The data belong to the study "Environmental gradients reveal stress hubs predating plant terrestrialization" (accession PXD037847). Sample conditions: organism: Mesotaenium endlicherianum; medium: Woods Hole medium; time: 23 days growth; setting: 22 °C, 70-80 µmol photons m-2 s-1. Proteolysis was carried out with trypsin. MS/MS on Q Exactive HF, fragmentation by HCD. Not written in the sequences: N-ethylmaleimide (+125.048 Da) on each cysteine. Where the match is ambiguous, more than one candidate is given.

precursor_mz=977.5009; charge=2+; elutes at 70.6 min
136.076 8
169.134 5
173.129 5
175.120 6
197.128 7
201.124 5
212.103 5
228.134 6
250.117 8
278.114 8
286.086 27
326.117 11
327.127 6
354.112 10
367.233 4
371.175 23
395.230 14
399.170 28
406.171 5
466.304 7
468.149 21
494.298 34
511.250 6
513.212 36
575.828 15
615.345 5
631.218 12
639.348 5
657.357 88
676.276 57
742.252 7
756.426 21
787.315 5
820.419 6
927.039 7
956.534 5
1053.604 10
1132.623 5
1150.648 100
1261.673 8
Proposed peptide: CGINYQPPTVVPGGDLAK
Confidence in the match: 90%
Mods: only the fixed ones | Formula: C87H136N22O27S | Theoretical neutral mass: 1952.9666 Da | Explained intensity: 84% | Backbone bonds with an ion: 9 of 17 | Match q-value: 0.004
Annotated peaks:
136.076: imm Y
169.134: VP-CO internal
197.128: VP internal
201.124: y2-NH3
212.103: PGG internal
228.134: IN internal
250.117: NY-CO internal
278.114: NY internal
286.086: b2
327.127: PGGD internal
371.175: a3
395.230: PPTV internal
399.170: b3
406.171: NYQ internal
494.298: PPTVV internal
511.250: PGGDLA internal
513.212: b4
575.828: y12(2+)
639.348: y7-H2O
657.357: y7
676.276: b5
756.426: y8
787.315: b6-NH3
956.534: y10
1053.604: y11
1150.648: y12
1261.673: y13-NH3